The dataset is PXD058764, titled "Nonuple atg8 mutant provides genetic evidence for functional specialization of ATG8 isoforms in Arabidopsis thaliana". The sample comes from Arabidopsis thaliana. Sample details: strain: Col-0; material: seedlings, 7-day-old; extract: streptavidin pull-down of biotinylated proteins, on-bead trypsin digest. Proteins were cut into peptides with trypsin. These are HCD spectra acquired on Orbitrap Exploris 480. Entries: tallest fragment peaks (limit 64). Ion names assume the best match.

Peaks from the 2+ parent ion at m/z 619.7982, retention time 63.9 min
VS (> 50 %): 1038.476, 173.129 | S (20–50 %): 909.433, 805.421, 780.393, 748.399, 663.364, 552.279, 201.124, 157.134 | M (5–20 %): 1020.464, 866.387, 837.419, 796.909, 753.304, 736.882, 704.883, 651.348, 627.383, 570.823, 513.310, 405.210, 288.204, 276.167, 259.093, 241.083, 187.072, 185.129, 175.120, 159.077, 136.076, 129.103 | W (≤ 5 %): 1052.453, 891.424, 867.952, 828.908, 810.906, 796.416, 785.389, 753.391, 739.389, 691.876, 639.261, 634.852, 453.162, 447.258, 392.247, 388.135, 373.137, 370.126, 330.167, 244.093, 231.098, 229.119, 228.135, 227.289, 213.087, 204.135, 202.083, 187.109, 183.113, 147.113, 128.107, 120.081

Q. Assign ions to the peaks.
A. {"175.120": "y1", "276.167": "y2", "405.210": "y3", "552.279": "y4", "651.348": "y5", "780.393": "y6", "909.433": "y7", "1038.476": "y8", "201.124": "b2", "330.167": "b3", "891.424": "y7-H2O", "1020.464": "y8-H2O", "183.113": "b2-H2O", "173.129": "a2", "213.087": "int. ET-H2O", "229.119": "int. VE", "231.098": "int. ET", "241.083": "int. EE-H2O", "259.093": "int. EE", "370.126": "int. EEE-H2O", "388.135": "int. EEE", "120.081": "immonium F"}

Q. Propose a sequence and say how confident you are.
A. TVEEEVFETR, 0.99

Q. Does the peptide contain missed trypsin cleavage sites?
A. None present.

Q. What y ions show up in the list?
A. y1, y2, y3, y4, y5, y6, y7 and y8.